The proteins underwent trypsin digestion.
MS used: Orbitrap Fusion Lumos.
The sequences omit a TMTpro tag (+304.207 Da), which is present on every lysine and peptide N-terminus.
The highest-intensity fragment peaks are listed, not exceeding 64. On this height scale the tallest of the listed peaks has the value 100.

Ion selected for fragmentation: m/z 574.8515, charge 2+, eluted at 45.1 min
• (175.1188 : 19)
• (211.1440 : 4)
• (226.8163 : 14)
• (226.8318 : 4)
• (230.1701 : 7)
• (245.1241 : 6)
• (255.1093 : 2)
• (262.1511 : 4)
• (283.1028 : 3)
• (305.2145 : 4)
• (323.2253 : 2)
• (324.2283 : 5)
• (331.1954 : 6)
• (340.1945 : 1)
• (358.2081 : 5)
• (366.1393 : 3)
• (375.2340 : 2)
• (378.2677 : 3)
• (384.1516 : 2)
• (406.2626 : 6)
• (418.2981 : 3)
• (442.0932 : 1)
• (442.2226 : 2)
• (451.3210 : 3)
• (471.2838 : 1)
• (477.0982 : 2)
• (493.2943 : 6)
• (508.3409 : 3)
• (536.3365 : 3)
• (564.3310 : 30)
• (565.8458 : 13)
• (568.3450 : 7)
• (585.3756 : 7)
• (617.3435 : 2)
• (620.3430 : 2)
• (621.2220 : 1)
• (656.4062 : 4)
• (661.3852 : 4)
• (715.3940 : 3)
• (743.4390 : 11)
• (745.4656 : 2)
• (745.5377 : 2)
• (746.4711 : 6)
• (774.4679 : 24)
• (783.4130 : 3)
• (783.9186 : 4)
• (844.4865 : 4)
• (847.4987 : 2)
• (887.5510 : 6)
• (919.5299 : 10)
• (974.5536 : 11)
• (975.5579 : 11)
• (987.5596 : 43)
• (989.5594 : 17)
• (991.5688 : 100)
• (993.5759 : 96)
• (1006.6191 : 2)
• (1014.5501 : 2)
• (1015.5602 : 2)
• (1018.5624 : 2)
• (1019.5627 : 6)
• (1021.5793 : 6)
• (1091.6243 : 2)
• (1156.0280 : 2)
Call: TSAPIISR - 0.99
Elemental formula: C44[13C]7H90N12[15N]2O15 | Calculated mass: 1147.6886 Da | Mass error: -0.1 ppm | Share of listed intensity explained: 30% | Bonds covered: 7 of 7 | Neutral mass: 1147.688 Da
Annotation: 175.1188 [y1]; 245.1241 [y2-NH3]; 262.1511 [y2]; 305.2145 [intact tag]; 324.2283 [int(PII)]; 358.2081 [y3-NH3]; 375.2340 [y3]; 378.2677 [a1]; 406.2626 [b1]; 493.2943 [b2]; 536.3365 [a3]; 564.3310 [b3]; 565.8458 [parent-H2O²⁺]; 568.3450 [y5-NH3]; 585.3756 [y5]; 656.4062 [y6]; 661.3852 [b4]; 743.4390 [y7]; 746.4711 [a5]; 774.4679 [b5]; 887.5510 [b6]